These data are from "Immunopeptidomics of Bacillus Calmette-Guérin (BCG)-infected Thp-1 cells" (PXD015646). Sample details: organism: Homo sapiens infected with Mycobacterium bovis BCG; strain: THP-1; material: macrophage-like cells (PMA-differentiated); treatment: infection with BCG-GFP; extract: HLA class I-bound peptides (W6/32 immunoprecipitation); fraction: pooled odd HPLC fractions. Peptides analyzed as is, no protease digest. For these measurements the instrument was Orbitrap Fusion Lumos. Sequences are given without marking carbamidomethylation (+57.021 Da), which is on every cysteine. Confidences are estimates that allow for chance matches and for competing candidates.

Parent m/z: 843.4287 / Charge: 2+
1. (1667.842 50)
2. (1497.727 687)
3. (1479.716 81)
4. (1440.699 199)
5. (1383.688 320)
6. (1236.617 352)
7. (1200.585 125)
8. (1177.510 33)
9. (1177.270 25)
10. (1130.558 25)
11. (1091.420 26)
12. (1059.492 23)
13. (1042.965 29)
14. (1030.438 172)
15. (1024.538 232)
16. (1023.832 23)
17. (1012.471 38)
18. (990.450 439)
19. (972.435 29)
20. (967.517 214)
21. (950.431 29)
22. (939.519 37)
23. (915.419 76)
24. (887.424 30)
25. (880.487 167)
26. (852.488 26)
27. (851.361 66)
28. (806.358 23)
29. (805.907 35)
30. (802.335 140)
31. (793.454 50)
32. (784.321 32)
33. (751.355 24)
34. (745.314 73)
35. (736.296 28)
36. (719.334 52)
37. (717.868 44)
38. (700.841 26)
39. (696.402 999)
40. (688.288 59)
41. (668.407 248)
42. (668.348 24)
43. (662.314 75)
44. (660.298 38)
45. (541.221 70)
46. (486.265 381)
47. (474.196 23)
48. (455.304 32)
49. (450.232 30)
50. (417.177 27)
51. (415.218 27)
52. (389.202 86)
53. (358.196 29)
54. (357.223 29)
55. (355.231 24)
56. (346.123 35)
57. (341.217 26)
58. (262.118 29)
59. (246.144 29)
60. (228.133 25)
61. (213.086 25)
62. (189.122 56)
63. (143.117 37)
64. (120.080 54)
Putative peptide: RSLEPLPSSGPDFGGLG
Estimated confidence: 99%
Mods: none
Molecular formula: C74H116N20O25
Calculated monoisotopic mass: 1684.8420 Da
Mass error: +0.5 ppm
Explained intensity: 78%
Bonds covered: 12 of 16
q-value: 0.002
Source protein: Sorting and assembly machinery component 50 homolog (SAMM50, Q9Y512)
Position in protein: 7-23
Measured neutral mass: 1684.843 Da
Order taken from the database: R1-L3, P5-L6, P11-D12
Peak identities: 120.080 immonium F, 189.122 y2, 213.086 internal-PD, 228.133 y3-H2O, 246.144 y3, 262.118 internal-FGG, 357.223 b3, 417.177 internal-GPDF, 450.232 y5, 474.196 internal-PDFGG, 486.265 b4, 541.221 internal-PSSGPD, 662.314 y7, 668.407 a6, 696.402 b6, 719.334 y8, 793.454 b7, 805.907 b16++, 806.358 y9, 852.488 a8, 880.487 b8, 939.519 a9, 967.517 b9, 972.435 y11-H2O, 990.450 y11, 1024.538 b10, 1200.585 y13, 1236.617 b12, 1383.688 b13, 1440.699 b14, 1479.716 b15-H2O, 1497.727 b15